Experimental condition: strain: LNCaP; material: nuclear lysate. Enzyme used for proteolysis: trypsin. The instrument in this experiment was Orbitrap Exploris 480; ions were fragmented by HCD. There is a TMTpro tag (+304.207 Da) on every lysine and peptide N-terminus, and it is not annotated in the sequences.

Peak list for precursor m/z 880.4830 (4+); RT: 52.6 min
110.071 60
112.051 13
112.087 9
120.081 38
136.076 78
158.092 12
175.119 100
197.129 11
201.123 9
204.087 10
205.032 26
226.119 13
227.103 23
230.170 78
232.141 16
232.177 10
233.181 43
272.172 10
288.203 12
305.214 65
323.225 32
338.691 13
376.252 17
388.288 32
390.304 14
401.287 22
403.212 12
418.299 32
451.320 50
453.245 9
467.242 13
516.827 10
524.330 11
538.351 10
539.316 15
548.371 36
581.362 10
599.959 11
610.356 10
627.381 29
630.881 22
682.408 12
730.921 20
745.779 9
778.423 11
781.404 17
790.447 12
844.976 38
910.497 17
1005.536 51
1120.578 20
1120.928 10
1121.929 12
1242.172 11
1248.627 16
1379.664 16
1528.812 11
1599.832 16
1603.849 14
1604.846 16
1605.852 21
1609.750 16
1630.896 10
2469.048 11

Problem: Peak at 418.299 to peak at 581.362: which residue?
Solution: Here the gap is 163.063, a match for tyrosine (Y) with its residue mass of 163.063.

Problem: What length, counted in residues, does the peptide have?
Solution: 21 residues long.

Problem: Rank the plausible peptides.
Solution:
1. LYTEKAYKTEMQDNTYPEILR (0.99)

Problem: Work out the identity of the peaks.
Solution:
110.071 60 n/a
112.051 13 n/a
112.087 9 R-NH3 immonium
120.081 38 n/a
136.076 78 Y immonium
158.092 12 y1-NH3
175.119 100 y1
197.129 11 n/a
201.123 9 n/a
204.087 10 n/a
205.032 26 n/a
226.119 13 n/a
227.103 23 n/a
230.170 78 n/a
232.141 16 n/a
232.177 10 n/a
233.181 43 n/a
272.172 10 n/a
288.203 12 y2
305.214 65 whole tag
323.225 32 n/a
338.691 13 n/a
376.252 17 n/a
388.288 32 n/a
390.304 14 a1
401.287 22 y3
403.212 12 n/a
418.299 32 b1
451.320 50 n/a
453.245 9 n/a
467.242 13 n/a
516.827 10 n/a
524.330 11 n/a
538.351 10 n/a
539.316 15 n/a
548.371 36 n/a
581.362 10 b2
599.959 11 n/a
610.356 10 y5-NH3
627.381 29 y5
630.881 22 n/a
682.408 12 b3
730.921 20 b7-NH3^2
745.779 9 n/a
778.423 11 n/a
781.404 17 n/a
790.447 12 y6
844.976 38 n/a
910.497 17 b15^3
1005.536 51 y8
1120.578 20 n/a
1120.928 10 n/a
1121.929 12 n/a
1242.172 11 n/a
1248.627 16 y10
1379.664 16 y11
1528.812 11 n/a
1599.832 16 n/a
1603.849 14 n/a
1604.846 16 n/a
1605.852 21 n/a
1609.750 16 y13
1630.896 10 n/a
2469.048 11 n/a

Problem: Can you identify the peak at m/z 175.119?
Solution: The identity of the m/z 175.119 peak is y1: the last residue (R), charge 1+.

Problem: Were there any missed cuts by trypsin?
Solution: Yes, 2; the enzyme did not cut after K5 and K8.

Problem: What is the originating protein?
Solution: ATP-dependent RNA helicase DHX15 (DHX15, O43143), residues 484 to 504.

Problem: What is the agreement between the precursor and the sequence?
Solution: The calculated m/z equals 880.4810; accordingly, the error equals +2.3 ppm.